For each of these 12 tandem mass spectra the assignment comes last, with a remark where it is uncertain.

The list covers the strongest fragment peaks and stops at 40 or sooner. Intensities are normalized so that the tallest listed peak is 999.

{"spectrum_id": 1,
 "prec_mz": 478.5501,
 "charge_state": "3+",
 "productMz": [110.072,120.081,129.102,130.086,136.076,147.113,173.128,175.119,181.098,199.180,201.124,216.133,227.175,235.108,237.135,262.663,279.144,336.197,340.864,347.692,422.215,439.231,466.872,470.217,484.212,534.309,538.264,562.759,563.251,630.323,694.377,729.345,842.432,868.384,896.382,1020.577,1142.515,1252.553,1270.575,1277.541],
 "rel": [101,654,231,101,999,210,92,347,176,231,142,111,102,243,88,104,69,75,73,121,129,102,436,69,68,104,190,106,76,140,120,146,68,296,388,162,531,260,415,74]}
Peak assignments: nothing assigned
Candidate peptides: no confident match

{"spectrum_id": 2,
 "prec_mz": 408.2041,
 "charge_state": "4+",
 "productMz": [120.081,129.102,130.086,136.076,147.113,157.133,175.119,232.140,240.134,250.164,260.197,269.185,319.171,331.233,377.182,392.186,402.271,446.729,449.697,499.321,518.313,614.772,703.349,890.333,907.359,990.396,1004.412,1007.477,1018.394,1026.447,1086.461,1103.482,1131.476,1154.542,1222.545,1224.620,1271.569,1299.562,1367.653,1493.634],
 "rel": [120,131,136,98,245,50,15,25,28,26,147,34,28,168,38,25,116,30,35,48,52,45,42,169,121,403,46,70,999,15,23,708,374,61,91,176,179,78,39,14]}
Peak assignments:
- 120.081: immonium F
- 129.102: y1-H2O
- 130.086: y1-NH3
- 136.076: immonium Y
- 147.113: y1
- 240.134: internal PAA
- 250.164: y5(2+)
- 260.197: y2
- 331.233: y3
- 377.182: b3
- 402.271: y4
- 499.321: y5
- 890.333: b7
- 990.396: a8
- 1007.477: y9
- 1018.394: b8
- 1103.482: a9
- 1131.476: b9
- 1154.542: y10
- 1271.569: a11
- 1299.562: b11
- 1367.653: y12
Candidate peptides: {"VYNVFDNQLPAALK + a calcium ion in place of two protons (+37.947 Da) (site open)": "fairly high, 90%"}

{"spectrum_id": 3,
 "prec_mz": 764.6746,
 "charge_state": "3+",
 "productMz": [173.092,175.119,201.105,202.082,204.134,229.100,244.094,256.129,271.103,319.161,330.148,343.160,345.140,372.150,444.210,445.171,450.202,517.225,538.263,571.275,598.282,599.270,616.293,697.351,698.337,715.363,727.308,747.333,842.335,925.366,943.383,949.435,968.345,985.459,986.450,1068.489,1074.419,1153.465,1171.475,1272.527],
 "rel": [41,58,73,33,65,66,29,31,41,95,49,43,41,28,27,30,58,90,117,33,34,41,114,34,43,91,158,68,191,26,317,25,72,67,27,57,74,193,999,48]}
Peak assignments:
- 173.092: b2
- 204.134: y2
- 256.129: b3-H2O
- 319.161: y3
- 330.148: internal TPM
- 343.160: internal NEV
- 345.140: internal TNE
- 444.210: internal TNEV
- 517.225: b5
- 598.282: b6-H2O
- 599.270: b6-NH3
- 616.293: b6
- 697.351: b7-H2O
- 698.337: b7-NH3
- 715.363: b7
- 985.459: b10-H2O
- 986.450: b10-NH3
Candidate peptides: {"ATTNEVVSNSTPMTNGGYM(ox)N(deam)GK with an M+2 precursor": "fairly high, 85%"}
Elemental formula: C92H148N26O38S2
Monoisotopic mass: 2288.9889 Da
Bond coverage: 6 of 21

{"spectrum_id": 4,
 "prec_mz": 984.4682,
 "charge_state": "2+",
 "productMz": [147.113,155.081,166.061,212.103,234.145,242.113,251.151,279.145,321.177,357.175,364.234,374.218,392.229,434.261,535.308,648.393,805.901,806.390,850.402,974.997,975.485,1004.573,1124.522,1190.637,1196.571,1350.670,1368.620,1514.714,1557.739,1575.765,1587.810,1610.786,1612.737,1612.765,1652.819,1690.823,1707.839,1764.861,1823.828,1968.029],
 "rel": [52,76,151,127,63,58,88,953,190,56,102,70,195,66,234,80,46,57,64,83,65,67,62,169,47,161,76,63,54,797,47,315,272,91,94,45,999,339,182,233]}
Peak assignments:
- 147.113: y1
- 155.081: internal GP
- 234.145: y2
- 242.113: b3-H2O
- 321.177: y3
- 357.175: b4
- 434.261: y4
- 535.308: y5
- 648.393: y6
- 805.901: y13(2+)
- 1190.637: y10
- 1350.670: y11
- 1610.786: y13
- 1690.823: y14-NH3
- 1707.839: y14
- 1764.861: y15
Candidate peptides: {"TTGPPYC(cam)WNELITLSSK with an M+1 precursor": "fairly high, 90%"}
Elemental formula: C88H135N21O28S
Monoisotopic mass: 1965.9506 Da
Bond coverage: 11 of 16

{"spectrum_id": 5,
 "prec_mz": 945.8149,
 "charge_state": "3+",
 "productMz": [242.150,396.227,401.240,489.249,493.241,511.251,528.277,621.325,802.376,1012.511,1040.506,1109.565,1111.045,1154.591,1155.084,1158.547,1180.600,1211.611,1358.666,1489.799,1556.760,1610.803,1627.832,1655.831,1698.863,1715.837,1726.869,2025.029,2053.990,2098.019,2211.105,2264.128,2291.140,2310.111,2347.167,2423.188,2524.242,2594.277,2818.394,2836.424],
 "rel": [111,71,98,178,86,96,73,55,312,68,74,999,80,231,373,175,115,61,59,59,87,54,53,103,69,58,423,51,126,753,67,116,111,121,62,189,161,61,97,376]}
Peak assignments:
- 242.150: b3
- 396.227: b5-H2O
- 489.249: y4
- 511.251: b6-NH3
- 528.277: b6
- 621.325: internal PPIPSE
- 802.376: y7
- 1012.511: y9
- 1040.506: y20-H2O(2+)
- 1109.565: y10
- 1154.591: y22(2+)
- 1155.084: y22(2+) M+1
- 1158.547: b12
- 1180.600: y11
- 1211.611: y23(2+)
- 1358.666: b14
- 1556.760: b16
- 1627.832: a17
- 1655.831: b17
- 1698.863: a18
- 1726.869: b18
- 2098.019: y20
- 2211.105: y21
- 2291.140: y22-NH3
- 2347.167: b24
- 2594.277: y25
Candidate peptides: {"IGAATNPIPVADISPTVAPPIPSEPMNK with a calcium ion in place of two protons (+37.947 Da); the site is not settled": "low, 40%"}

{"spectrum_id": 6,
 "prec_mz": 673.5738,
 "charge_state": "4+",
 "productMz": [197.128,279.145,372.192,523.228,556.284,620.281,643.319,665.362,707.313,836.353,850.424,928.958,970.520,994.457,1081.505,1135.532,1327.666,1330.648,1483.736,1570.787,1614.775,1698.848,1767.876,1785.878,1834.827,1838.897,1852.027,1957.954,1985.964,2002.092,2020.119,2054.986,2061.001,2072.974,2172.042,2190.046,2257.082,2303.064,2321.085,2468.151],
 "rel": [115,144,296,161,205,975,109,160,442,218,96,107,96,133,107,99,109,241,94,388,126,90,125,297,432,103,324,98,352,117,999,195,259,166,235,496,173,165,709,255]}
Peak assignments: nothing assigned
Candidate peptides: no peptide assigned

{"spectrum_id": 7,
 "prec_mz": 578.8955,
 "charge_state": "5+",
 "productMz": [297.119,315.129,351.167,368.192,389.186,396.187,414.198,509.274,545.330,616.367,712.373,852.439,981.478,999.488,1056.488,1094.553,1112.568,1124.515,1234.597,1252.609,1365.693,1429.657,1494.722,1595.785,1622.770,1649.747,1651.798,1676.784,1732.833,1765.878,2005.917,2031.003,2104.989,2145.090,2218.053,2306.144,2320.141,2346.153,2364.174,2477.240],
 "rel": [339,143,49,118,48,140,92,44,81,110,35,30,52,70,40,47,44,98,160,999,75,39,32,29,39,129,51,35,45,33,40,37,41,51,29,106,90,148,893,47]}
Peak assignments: nothing assigned
Candidate peptides: not identified

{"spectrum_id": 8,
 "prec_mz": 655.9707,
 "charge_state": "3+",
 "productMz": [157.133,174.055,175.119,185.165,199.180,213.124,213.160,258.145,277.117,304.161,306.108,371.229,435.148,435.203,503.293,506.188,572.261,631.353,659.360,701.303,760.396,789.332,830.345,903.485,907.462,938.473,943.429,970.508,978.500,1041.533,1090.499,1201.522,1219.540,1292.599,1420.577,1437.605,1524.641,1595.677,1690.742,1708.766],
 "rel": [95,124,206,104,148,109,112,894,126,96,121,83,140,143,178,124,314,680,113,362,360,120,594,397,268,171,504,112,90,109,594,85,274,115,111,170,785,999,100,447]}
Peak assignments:
- 175.119: y1
- 258.145: b3
- 277.117: internal EF
- 304.161: y2
- 306.108: internal SW(diox)
- 371.229: b4
- 435.148: internal SW(diox)E
- 435.203: y3
- 506.188: internal ASW(diox)E
- 572.261: y4
- 701.303: y5
- 789.332: y12-H2O(2+)
- 830.345: y6
- 943.429: y7
- 1090.499: y8
- 1201.522: y9-H2O
- 1219.540: y9
- 1420.577: y10-NH3
- 1437.605: y10
- 1524.641: y11
- 1595.677: y12
- 1690.742: y13-H2O
- 1708.766: y13
Candidate peptides: {"SGLLASW(diox)EFLEEHMER": "fairly high, 90%"}
Elemental formula: C86H128N22O29S
Monoisotopic mass: 1964.8938 Da
Bond coverage: 13 of 15
Organism: Arabidopsis thaliana

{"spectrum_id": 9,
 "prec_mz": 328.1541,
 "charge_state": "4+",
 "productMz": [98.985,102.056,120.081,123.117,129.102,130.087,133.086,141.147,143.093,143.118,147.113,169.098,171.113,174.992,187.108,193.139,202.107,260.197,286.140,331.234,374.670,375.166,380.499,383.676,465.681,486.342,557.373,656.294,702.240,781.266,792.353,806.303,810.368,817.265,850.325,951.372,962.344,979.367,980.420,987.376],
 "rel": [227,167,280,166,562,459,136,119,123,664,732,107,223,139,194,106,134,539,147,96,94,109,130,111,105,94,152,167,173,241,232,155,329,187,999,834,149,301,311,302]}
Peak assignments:
- 102.056: immonium E
- 129.102: y1-H2O
- 130.087: y1-NH3
- 143.118: a2
- 147.113: y1
- 171.113: b2
- 260.197: y2
- 286.140: b3
- 331.234: y3
- 850.325: b8
- 951.372: a9
- 962.344: b9-NH3
- 979.367: b9
Candidate peptides: {"GLDVDPTNEALK + a calcium ion in place of two protons (+37.947 Da) (site open)": "fairly high, 90%"}

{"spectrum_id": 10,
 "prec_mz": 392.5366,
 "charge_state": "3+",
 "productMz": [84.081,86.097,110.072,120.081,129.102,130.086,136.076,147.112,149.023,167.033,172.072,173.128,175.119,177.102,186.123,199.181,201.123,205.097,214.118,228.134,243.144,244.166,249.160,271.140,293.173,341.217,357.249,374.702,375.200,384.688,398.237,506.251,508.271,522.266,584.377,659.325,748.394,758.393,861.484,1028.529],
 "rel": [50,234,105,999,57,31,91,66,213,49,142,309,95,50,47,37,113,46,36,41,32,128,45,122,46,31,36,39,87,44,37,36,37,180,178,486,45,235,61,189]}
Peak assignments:
- 110.072: immonium H
- 120.081: immonium F
- 172.072: internal GN
- 175.119: y1
- 177.102: a2
- 186.123: internal NV-CO
- 205.097: b2
- 214.118: internal NV
- 271.140: internal GNV
- 375.200: y3
- 506.251: y9-NH3(2+)
- 522.266: y4
- 659.325: y5
- 758.393: y6
- 1028.529: y9
Candidate peptides: {"FGNVVHFGE(me)R": "fairly high, 90%"}
Elemental formula: C54H78N16O14
Monoisotopic mass: 1174.5883 Da
Bond coverage: 7 of 9

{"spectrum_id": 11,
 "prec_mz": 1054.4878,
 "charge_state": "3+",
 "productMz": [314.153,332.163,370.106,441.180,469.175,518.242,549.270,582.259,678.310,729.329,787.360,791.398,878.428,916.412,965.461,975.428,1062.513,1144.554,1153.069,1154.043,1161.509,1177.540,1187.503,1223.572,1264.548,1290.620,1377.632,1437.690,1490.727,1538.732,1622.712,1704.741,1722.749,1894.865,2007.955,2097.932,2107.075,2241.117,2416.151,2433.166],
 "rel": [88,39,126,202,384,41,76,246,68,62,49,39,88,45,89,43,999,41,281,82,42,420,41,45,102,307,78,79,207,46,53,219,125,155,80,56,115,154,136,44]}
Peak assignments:
- 314.153: b3-H2O
- 332.163: b3
- 518.242: b4
- 549.270: y4
- 678.310: y5
- 791.398: y6
- 878.428: y7
- 965.461: y8
- 1062.513: y9
- 1177.540: y10
- 1264.548: b10
- 1290.620: y11
- 1377.632: b11
- 1437.690: y12
- 1538.732: y13
- 1704.741: b14-H2O
- 1722.749: b14
- 2097.932: b17
Candidate peptides: {"MSLWYEHLGM(ox)LDETFLDPSSLEC(cam)IEK with an M+2 precursor": "fairly high, 95%", "MSLWYEH(ox)LGMLDETFLDPSSLEC(cam)IEK with an M+2 precursor": "very low, 5%"}
The site of the modification is ambiguous.
Elemental formula: C140H211N31O46S3
Monoisotopic mass: 3158.4287 Da
Bond coverage: 14 of 25

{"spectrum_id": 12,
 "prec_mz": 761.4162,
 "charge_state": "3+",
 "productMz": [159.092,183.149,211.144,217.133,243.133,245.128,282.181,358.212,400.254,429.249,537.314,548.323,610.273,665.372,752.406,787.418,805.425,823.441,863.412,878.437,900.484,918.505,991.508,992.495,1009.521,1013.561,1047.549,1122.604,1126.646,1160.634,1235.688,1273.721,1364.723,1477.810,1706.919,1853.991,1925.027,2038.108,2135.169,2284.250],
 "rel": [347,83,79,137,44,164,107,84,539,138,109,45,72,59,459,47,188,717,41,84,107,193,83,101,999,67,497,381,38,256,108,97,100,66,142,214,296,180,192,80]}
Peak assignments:
- 159.092: immonium W
- 183.149: internal PL-CO
- 211.144: internal PL
- 217.133: a2
- 243.133: internal LE
- 245.128: b2
- 282.181: internal PLA
- 358.212: b3
- 400.254: y4
- 429.249: b4
- 537.314: y5
- 665.372: y6
- 752.406: y7
- 787.418: b8-H2O
- 805.425: b8
- 823.441: y8
- 918.505: b9
- 991.508: y9-H2O
- 992.495: y9-NH3
- 1009.521: y9
- 1047.549: b10
- 1122.604: y10
- 1160.634: b11
- 1235.688: y11
- 1273.721: b12
- 1364.723: y12
- 1477.810: y13
- 1706.919: y16
- 1853.991: y17
- 1925.027: y18
- 2038.108: y19
- 2135.169: y20
Candidate peptides: {"FPLAFGTALELLWASQHPGVK": "high, 99%"}
Elemental formula: C110H164N26O27
Monoisotopic mass: 2281.2259 Da
Bond coverage: 15 of 20

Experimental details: The sample was obtained from Arabidopsis thaliana. Roots labeled with 150 µM biotin for 1 h; streptavidin bead enrichment of biotinylated proteins, SDS-PAGE in-gel trypsin digest, C18 StageTip cleanup; nanoLC-MS/MS on Q Exactive HF, DDA top10 HCD. The peptides come from proteins digested with trypsin. Note that the instrument was Q Exactive HF. The software merged each recognised isotope cluster into one peak at charge 1.